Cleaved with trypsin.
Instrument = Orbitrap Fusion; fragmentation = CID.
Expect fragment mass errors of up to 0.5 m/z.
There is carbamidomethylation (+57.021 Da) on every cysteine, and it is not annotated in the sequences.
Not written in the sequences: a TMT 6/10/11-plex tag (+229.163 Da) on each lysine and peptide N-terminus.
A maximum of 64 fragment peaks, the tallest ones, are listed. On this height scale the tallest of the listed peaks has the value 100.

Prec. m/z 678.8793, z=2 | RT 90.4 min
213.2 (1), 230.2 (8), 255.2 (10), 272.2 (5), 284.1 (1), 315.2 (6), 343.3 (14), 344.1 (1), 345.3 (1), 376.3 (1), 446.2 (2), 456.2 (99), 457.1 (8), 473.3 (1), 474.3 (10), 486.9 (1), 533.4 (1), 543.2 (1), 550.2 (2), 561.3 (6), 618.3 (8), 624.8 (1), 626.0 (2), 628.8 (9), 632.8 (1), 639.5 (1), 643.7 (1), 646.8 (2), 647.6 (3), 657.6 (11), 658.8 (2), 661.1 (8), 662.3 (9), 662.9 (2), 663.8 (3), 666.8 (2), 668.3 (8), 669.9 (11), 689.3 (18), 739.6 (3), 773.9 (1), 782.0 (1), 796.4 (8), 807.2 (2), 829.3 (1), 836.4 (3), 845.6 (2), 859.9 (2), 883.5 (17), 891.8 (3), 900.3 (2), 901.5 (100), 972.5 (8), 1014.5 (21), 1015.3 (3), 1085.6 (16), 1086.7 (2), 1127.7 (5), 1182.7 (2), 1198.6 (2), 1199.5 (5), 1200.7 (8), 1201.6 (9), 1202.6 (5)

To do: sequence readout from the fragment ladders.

The precursor ion (m/z 678.8793, charge 2+) has a neutral mass of 1355.744 Da.

y ladder, read from the C-terminal end, beginning with water plus a proton (19.018):
y2 272.2: +253.2 = maybe P + R; order not shown
y4 456.2: +184.0 = maybe A + L/I, or P + S; order not shown
y6 668.3: +212.1 = maybe D + P, or L/I + V; order not shown
y ion 796.4: +128.1 = maybe Q, or A + G; order not shown
y ion 883.5: +87.1 = S
y ion 1014.5: +131.0 = M
The gap from the last y ion to the whole peptide (MH+) is 342.3, which corresponds to L/I with the terminal +229.16

b series, read from the N-terminus, beginning at a proton (1.007):
b1 343.3: +342.3 = L/I with the terminal +229.16
b2 474.3: +131.0 = M
b3 561.3: +87.0 = S
b4 618.3: +57.0 = G
b5 689.3: +71.0 = A
b7 901.5: +212.2 = maybe D + P, or L/I + V; order not shown
b8 972.5: +71.0 = A
b9 1085.6: +113.1 = L/I
Delta mass, final b ion to full peptide (MH+ minus water): 253.1 = maybe P + R; order not shown

From these steps alone: LMSGA[212.2]AL[253.2]. Any L could be I.

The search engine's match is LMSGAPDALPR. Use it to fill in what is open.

212.2 = PD (calculated 212.080)
253.2 = PR (calculated 253.154)
The whole peptide comes to 1355.743 Da, against 1355.744 measured.

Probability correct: 0.99
Fragment annotation: 255.2 y2-NH3, 272.2 y2, 315.2 a1, 343.3 b1, 456.2 y4, 457.1 y4 isotope, 474.3 b2, 561.3 b3, 618.3 b4, 668.3 y6, 669.9 precursor-H2O++, 689.3 b5, 796.4 y8, 883.5 y9, 901.5 b7, 972.5 b8, 1014.5 y10, 1015.3 y10 isotope, 1085.6 b9, 1086.7 b9 isotope